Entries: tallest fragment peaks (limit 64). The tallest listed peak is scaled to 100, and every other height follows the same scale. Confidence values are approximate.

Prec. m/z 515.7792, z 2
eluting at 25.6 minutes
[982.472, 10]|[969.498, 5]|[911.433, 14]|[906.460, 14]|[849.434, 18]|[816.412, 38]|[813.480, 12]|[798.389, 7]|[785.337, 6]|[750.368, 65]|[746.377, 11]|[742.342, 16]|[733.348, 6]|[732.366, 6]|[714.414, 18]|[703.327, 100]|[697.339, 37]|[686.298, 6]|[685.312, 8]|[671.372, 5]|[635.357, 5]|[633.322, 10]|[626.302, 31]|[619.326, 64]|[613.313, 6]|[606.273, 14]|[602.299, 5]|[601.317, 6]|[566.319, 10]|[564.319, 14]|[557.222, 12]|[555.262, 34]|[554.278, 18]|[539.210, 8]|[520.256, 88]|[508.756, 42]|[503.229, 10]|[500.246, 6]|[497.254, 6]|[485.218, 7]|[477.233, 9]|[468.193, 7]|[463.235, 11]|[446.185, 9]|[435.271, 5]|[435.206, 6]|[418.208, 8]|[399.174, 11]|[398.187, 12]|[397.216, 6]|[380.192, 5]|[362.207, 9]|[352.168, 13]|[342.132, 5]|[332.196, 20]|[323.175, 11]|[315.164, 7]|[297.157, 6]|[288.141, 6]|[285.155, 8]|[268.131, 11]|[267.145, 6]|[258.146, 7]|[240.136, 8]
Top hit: TLLPEDSQK, very high, 99%
Modified residues: none; Elemental formula: C44H75N11O17; Monoisotopic mass: 1029.5342 Da; Precursor error: +9.3 ppm; Intensity explained: 22%; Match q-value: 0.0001
Peak identities:
  258.146 y2-NH3
  342.132 int PED
  352.168 y6 2+
  362.207 y3
  477.233 y4
  557.222 int PEDSQ
  606.273 y5
  685.312 y6-H2O
  686.298 y6-NH3
  703.327 y6
  816.412 y7

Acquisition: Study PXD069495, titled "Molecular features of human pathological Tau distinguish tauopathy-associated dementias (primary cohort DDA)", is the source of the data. Sample organism: Homo sapiens. Recorded for this sample: material: cerebral cortex; clinical group: chronic traumatic encephalopathy; extract: sarkosyl-insoluble fraction. The proteins had been digested by trypsin. Which instrument? timsTOF Pro.